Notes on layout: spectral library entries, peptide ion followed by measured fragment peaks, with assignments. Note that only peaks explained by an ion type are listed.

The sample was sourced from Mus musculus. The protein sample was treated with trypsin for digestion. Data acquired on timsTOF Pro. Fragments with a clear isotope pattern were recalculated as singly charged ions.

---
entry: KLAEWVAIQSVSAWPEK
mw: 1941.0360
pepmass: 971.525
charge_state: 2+
masses: [1942.038, 717.358, 373.209, 1215.639, 1031.512, 628.341, 1383.757, 700.329, 630.328, 750.907, 541.270, 542.261]
heights: [100, 21, 13, 6, 6, 6, 4, 3, 3, 3, 2, 2]
ion: ["p+", "y6+", "y3+", "y11+", "y9+", "b5+", "b13+", "y6-NH3+", "y5+", "y13++", "y4-H2O+", "y4-NH3+"]
Chance of being right: 99%

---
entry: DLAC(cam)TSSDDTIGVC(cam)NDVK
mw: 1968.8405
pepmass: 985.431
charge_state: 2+
masses: [791.370, 635.281, 904.450, 1066.400, 871.371, 734.350, 987.479, 1235.556, 300.155, 1120.533, 1409.610, 1510.678, 1048.377, 1322.582, 630.258, 827.342, 333.124, 850.326, 229.117, 561.231, 1218.494, 1335.568, 965.351, 717.285, 1304.575]
heights: [100, 69, 17, 14, 14, 12, 11, 10, 8, 8, 8, 8, 7, 7, 7, 6, 6, 6, 5, 5, 4, 4, 4, 4, 4]
ion: ["y7+", "y5+", "y8+", "b10+", "y16++", "y6+", "y9-H2O+", "y11+", "b3+", "y10+", "y13+", "y14+", "b10-H2O+", "y12+", "b6-H2O+", "y15-NH3++", "int AC(cam)T", "b8+", "b2+", "b5+", "b12-H2O+", "b13+", "b9+", "b7-H2O+", "y12-H2O+"]
Chance of being right: 99%

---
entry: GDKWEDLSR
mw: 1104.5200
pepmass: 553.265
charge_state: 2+
masses: [805.383, 1105.529, 619.305, 467.244, 490.262, 394.681, 933.488, 602.282, 284.120, 283.145]
heights: [100, 54, 49, 9, 9, 6, 6, 5, 3, 2]
ion: ["y6+", "p+", "y5+", "y7++", "y4+", "y6-NH3++", "y7+", "y5-NH3+", "b3-NH3+", "b3-H2O+"]
Chance of being right: 99%